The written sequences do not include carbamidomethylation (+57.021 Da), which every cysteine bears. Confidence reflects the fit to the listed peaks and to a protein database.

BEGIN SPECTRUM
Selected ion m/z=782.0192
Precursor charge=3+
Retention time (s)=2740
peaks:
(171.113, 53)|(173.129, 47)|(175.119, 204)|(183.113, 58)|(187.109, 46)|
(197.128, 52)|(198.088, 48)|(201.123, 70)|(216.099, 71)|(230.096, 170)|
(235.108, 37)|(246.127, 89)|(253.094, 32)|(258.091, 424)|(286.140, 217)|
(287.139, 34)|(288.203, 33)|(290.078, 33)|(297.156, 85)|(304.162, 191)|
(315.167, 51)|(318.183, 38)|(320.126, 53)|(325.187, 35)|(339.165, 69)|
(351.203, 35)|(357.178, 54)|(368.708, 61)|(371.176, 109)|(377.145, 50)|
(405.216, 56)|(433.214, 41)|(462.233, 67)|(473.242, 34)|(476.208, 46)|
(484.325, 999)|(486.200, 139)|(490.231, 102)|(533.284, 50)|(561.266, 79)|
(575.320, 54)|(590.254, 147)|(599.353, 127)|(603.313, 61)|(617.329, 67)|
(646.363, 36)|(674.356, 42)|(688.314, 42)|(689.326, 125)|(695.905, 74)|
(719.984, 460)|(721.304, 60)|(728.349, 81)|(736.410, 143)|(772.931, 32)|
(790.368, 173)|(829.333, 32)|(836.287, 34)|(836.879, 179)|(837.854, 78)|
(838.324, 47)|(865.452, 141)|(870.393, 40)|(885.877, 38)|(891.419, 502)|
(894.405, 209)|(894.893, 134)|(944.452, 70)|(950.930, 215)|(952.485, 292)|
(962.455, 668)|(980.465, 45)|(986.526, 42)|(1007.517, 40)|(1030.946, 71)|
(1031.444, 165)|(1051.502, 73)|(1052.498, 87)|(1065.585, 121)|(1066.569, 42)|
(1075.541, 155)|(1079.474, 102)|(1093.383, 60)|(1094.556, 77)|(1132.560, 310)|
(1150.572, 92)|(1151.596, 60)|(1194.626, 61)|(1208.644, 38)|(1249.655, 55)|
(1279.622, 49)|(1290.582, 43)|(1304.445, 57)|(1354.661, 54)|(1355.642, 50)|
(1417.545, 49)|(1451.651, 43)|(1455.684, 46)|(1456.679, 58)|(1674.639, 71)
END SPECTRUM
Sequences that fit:
1. SVPCLDGCTCELSEHDPVIR 0.99
Modifications: only the fixed ones; Calculated mass: 2343.0294 Da; Precursor error: +2.7 ppm; Matched intensity: 37%
Matched peaks: 484.325 y4, 719.984 y18^3, 952.485 y8, 286.140 int(LDG), 950.930 y16^2, 175.119 y1, 836.879 y14^2, 1031.444 y17^2 isotope, 736.410 y6, 865.452 y7, 486.200 int(PCLD), 599.353 y5, 371.176 int(PCL), 1079.474 y18^2, 728.349 y12^2, 1030.946 y17^2, 368.708 y6^2, 1194.626 y10, 1456.679 y12 isotope, 533.284 y9^2, 1455.684 y12, 187.109 b2, 885.877 y15-NH3^2, 288.203 y2

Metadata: Digestion: trypsin. Fragmentation method: HCD.